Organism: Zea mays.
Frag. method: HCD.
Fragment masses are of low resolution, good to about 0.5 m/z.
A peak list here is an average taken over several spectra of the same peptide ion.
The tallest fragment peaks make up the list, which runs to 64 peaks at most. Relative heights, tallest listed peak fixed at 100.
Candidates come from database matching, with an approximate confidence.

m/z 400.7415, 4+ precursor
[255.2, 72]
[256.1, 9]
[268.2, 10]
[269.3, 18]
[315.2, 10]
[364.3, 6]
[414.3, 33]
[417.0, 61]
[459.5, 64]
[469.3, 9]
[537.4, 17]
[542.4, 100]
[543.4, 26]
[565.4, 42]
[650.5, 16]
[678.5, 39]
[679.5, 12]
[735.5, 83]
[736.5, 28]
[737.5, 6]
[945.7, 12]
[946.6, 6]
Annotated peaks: 414.3: y4, 542.4: y6 +AG, 315.2: b3 +RSA, 678.5: b6 +HLL, 735.5: b7 +G, 417.0: b8(2+) +P, 945.7: b9 +L, 255.2: y2-NH3, 537.4: a5, 650.5: a6, 565.4: b5 or b11(2+), 543.4: y6+i, 679.5: b6+i, 736.5: b7+i, 946.6: b9+i
Top candidate: RSAHLLGPLIAGAAPR (almost certain)
PTMs: none
Molecular formula: C71H122N24O18